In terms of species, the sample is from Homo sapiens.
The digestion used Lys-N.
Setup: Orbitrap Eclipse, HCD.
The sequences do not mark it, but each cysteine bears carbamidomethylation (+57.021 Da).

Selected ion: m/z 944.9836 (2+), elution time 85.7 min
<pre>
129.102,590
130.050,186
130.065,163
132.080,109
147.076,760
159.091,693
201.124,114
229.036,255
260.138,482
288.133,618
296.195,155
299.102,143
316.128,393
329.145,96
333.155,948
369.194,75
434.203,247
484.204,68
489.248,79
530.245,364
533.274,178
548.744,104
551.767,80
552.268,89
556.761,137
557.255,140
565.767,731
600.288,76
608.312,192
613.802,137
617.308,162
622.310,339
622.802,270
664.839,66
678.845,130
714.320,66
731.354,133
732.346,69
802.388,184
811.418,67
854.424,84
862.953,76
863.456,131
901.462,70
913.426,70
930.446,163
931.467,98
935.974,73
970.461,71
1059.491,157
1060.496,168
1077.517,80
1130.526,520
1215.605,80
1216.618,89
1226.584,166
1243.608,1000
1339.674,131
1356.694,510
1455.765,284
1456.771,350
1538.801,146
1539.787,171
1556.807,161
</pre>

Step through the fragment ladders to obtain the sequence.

The precursor sits at m/z 944.9836 with charge 2+, so the neutral mass is 1887.953 Da.

y series, C-terminal end first, starting from the mass of water plus a proton (19.018):
y1 147.076: +128.058 = Q
y2 333.155: +186.079 = W
y3 434.203: +101.048 = T
y4 533.274: +99.071 = V
MH+ minus the last y ion: 1355.69 = unidentified residues

For the b series, read from the N-terminus and start from a proton (1.007):
b 489.248: +488.241 = unidentified residues
b 617.308: +128.060 = Q
b 731.354: +114.046 = N
b 802.388: +71.034 = A
b 930.446: +128.058 = Q
b 1059.491: +129.045 = E
b 1130.526: +71.035 = A
b 1243.608: +113.082 = L/I
b 1356.694: +113.086 = L/I
b 1455.765: +99.071 = V
b 1556.807: +101.042 = T
Delta mass, final b ion to full peptide (MH+ minus water): 314.14 = a gap that may be Q + W (this step gives no order)

Together the steps give [488.241 Da]QNAQEALLVTWQ, with each open stretch written as its mass. Each L may be isoleucine.

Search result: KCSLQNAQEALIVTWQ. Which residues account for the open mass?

KC(+57.02)SL weighs 488.242, for the gap of 488.241.
The peptide's calculated mass is 1887.951 Da.

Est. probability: 0.99
Peak annotations: b11 1243.608, y2 333.155, y1 147.076, b10++ 565.767, imm W 159.091, internal TW 288.133, b10 1130.526, b12 1356.694, internal TW-CO 260.138, y2-NH3 316.128, b9++ 530.245, b13 isotope 1456.771, b11++ 622.310, b13 1455.765, y3 434.203, y1-NH3 130.050, b7 802.388, y4 533.274, b14-NH3 1539.787, b9 isotope 1060.496, b11-NH3 1226.584, b8 930.446, b5 617.308, b14 1556.807, b9 1059.491, b14-H2O 1538.801, b10-NH3++ 557.255, b10-H2O++ 556.761, b11-NH3++ 613.802, b6 731.354, b12-NH3 1339.674, b12++ 678.845, internal SL 201.124, internal AQE 329.145, b4 489.248, precursor-H2O++ 935.974, b8-NH3 913.426, b6-NH3 714.320